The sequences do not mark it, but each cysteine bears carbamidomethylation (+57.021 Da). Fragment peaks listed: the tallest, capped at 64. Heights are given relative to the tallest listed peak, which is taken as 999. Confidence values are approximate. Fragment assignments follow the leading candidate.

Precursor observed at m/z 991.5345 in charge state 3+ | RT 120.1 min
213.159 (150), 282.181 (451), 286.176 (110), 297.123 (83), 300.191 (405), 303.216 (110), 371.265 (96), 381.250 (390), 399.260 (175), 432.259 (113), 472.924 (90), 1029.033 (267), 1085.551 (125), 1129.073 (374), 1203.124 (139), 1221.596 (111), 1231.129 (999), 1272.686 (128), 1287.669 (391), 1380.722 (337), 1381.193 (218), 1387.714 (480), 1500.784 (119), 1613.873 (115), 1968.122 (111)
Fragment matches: 213.159 (b2), 282.181 (b3-18), 286.176 (int(VSV)), 300.191 (b3), 303.216 (y2), 371.265 (a4), 381.250 (b4-18), 399.260 (b4), 432.259 (y3), 1029.033 (y17^2+), 1085.551 (y18^2+), 1129.073 (y19^2+), 1231.129 (y21^2+), 1272.686 (y10), 1287.669 (y22^2+), 1380.722 (y24^2+), 1387.714 (y11), 1500.784 (y12), 1613.873 (y13)
Putative peptide: IVSVLGFSLGEQELLDQEIEDLIEKR
How sure: 0.99
Close rivals: -
Monoisotopic mass: 2971.5754 Da; Error: +2.1 ppm; Explained intensity: 88%; Organism: Bacillus subtilis

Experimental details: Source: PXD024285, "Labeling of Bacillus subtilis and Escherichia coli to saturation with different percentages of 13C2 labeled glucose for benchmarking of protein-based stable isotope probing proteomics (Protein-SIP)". Organisms in this study: Escherichia coli and Bacillus subtilis subsp. subtilis 6051-HGW. Benchmark for protein-based stable isotope probing: Escherichia coli and Bacillus subtilis pure cultures were grown to saturation labeling with glucose in which 0 to 10% was replaced by single-carbon labeled 13C2 glucose (eight levels, triplicate cultures). Proteomes were measured to test algorithms estimating 13C content of peptides. Sample conditions: strain: ATCC 6051; material: cells; medium: Bacillus minimal medium with glucose; treatment: glucose-2-13C labeling; dose: 0% 13C2 glucose (natural abundance). Digest: trypsin. Data were collected with HCD fragmentation on Q Exactive Plus.